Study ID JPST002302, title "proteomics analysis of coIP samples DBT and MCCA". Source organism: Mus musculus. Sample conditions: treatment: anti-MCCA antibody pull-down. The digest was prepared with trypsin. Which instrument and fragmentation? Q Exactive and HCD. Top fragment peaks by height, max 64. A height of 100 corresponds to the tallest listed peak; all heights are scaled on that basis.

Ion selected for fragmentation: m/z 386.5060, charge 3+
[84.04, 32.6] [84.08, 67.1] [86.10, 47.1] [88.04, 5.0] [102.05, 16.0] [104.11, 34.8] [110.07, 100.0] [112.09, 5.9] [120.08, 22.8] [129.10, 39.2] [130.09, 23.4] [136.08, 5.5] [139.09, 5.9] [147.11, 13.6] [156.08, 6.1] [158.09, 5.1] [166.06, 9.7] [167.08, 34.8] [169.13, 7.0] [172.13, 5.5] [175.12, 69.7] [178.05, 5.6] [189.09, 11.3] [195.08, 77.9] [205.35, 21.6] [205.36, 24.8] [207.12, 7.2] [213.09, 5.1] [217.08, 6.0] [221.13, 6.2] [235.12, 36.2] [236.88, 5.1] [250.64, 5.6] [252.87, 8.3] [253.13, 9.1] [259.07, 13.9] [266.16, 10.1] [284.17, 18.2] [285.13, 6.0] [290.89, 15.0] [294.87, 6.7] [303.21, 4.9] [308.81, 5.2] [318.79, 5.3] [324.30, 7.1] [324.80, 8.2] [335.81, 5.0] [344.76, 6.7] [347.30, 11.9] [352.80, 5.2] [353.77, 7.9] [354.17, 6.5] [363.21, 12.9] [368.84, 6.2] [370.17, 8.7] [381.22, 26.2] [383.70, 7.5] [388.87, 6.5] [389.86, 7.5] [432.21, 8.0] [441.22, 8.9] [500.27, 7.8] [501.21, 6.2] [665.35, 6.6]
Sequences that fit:
- EM[Oxidation]DTFHPHK (almost certain)
Monoisotopic mass: 1156.4971 Da; Precursor error: -0.8 ppm; Explained intensity: 43%; Stretches of unproven order: E1-M2, F5-H6
Peaks accounted for:
[84.04, 32.6][imm(E-H2O)] [84.08, 67.1][imm(K-NH3)] [86.10, 47.1][?] [88.04, 5.0][imm(D)] [102.05, 16.0][a1] [104.11, 34.8][?] [110.07, 100.0][imm(H)] [112.09, 5.9][?] [120.08, 22.8][imm(F)] [129.10, 39.2][y1-H2O] [130.09, 23.4][y1-NH3] [136.08, 5.5][?] [139.09, 5.9][?] [147.11, 13.6][y1] [156.08, 6.1][?] [158.09, 5.1][?] [166.06, 9.7][?] [167.08, 34.8][?] [169.13, 7.0][?] [172.13, 5.5][?] [175.12, 69.7][?] [178.05, 5.6][?] [189.09, 11.3][?] [195.08, 77.9][?] [205.35, 21.6][?] [205.36, 24.8][?] [207.12, 7.2][?] [213.09, 5.1][b2-CH4SO] [217.08, 6.0][?] [221.13, 6.2][?] [235.12, 36.2][?] [236.88, 5.1][?] [250.64, 5.6][?] [252.87, 8.3][?] [253.13, 9.1][?] [259.07, 13.9][b2-H2O] [266.16, 10.1][y2-H2O] [284.17, 18.2][y2] [285.13, 6.0][?] [290.89, 15.0][?] [294.87, 6.7][?] [303.21, 4.9][?] [308.81, 5.2][?] [318.79, 5.3][?] [324.30, 7.1][?] [324.80, 8.2][?] [335.81, 5.0][?] [344.76, 6.7][?] [347.30, 11.9][?] [352.80, 5.2][?] [353.77, 7.9][?] [354.17, 6.5][?] [363.21, 12.9][y3-H2O] [368.84, 6.2][?] [370.17, 8.7][?] [381.22, 26.2][y3] [383.70, 7.5][y6++] [388.87, 6.5][?] [389.86, 7.5][?] [432.21, 8.0][y7-H2O++] [441.22, 8.9][y7++] [500.27, 7.8][y4-H2O] [501.21, 6.2][int DTFH] [665.35, 6.6][y5]